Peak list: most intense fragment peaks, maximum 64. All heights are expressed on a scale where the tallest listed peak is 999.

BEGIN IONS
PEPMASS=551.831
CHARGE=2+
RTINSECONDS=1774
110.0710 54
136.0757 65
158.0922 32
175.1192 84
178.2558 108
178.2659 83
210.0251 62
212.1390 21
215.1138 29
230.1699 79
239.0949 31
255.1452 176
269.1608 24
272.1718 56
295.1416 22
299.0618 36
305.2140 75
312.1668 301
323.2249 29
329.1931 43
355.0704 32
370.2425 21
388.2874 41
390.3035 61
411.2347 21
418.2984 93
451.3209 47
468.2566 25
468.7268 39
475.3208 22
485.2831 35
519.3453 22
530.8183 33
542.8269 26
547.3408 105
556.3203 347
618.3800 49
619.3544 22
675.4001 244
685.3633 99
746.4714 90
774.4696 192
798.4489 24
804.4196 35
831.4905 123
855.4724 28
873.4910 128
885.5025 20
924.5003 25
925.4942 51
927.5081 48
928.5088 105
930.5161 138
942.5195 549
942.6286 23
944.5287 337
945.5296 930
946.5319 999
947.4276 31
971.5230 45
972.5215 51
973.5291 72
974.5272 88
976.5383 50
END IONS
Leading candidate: [+304.2071]-LEAGVGPR
Reliability: 99%
Not ruled out: none close
Modifications: a TMTpro tag on the N-terminus
Calculated monoisotopic mass: 1101.6467 Da
Matched intensity: 33%
Cleavages seen: 7 of 7
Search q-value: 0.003
From protein: Cerebral dopamine neurotrophic factor (Cdnf, Q8CC36)
Residues: 27-34
Taxon: Mus musculus
Observed mass: 1101.647 Da
Cleavage: one end was not made by the enzyme
Order not shown by the fragments: none
Marked peaks: [(158.0922, "y1-NH3"), (175.1192, "y1"), (255.1452, "y2-NH3"), (272.1718, "y2"), (305.2140, "tag ion"), (312.1668, "y3-NH3"), (329.1931, "y3"), (390.3035, "a1"), (411.2347, "y4-NH3"), (418.2984, "b1"), (468.2566, "y5-NH3"), (485.2831, "y5"), (519.3453, "a2"), (542.8269, "precursor-H2O^2"), (547.3408, "b2"), (556.3203, "y6"), (618.3800, "b3"), (675.4001, "b4"), (685.3633, "y7"), (746.4714, "a5"), (774.4696, "b5"), (831.4905, "b6")]

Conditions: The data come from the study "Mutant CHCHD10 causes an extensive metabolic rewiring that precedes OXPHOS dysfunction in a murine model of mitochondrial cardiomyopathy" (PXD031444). The analysed material came from Mus musculus. The sample: material: heart. The protease used was trypsin. Mass spectrometer: Orbitrap Fusion Lumos. Fragmentation method: HCD.